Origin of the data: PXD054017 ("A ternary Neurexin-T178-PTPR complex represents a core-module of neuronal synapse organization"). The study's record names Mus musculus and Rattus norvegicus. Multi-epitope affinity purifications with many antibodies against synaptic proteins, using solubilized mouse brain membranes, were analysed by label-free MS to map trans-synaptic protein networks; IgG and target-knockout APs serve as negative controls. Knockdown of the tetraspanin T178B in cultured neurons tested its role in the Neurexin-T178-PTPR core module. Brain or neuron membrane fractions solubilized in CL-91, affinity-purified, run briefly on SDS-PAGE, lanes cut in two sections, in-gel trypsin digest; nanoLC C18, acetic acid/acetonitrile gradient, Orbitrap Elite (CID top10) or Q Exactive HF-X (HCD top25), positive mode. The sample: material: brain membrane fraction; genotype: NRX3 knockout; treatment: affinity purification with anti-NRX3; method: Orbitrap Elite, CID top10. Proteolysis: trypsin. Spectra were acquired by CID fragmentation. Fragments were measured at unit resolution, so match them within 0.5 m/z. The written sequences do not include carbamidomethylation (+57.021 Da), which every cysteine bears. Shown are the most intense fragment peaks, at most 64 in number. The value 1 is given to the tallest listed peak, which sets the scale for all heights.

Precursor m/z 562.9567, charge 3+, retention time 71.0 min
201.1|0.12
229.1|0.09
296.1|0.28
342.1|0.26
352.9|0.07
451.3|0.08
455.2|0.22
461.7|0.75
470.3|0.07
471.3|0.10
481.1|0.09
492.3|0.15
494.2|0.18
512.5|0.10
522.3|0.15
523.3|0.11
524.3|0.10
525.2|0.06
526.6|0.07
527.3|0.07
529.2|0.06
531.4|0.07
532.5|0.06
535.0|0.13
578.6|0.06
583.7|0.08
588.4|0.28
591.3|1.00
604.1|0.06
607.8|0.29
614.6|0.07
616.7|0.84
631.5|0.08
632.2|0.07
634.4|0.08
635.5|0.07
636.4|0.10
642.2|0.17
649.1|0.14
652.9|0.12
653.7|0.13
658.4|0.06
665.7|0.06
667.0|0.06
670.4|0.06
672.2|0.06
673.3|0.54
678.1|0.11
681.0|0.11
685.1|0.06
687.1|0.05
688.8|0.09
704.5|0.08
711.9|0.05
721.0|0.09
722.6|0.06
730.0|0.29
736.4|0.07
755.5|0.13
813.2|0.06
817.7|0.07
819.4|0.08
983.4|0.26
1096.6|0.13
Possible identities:
#1 DLLLGPCVDLPMTSR (high)
Modified residues: only the fixed ones
Chemical formula: C72H123N19O23S2
Mass error: +0.1 ppm
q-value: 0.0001
Protein match: Rho guanine nucleotide exchange factor 2 (Arhgef2, Q60875)
Residues: 668-682
Measured neutral mass: 1685.848 Da
Order taken from the database: D1-L2, G5-V8, M12-R15
What each peak is: 201.1 [a2] | 229.1 [b2] | 296.1 [y5^2] | 342.1 [b3] | 352.9 [y6^2] | 455.2 [b4] | 492.3 [b9^2] | 494.2 [y4] | 588.4 [y10^2 or b11-18^2] | 591.3 [y5] | 607.8 [y11-18^2] | 616.7 [y11^2] | 673.3 [y12^2] | 704.5 [y6 or b13-18^2] | 721.0 [y13-18^2] | 730.0 [y13^2] | 819.4 [y7] | 983.4 [b9] | 1096.6 [b10]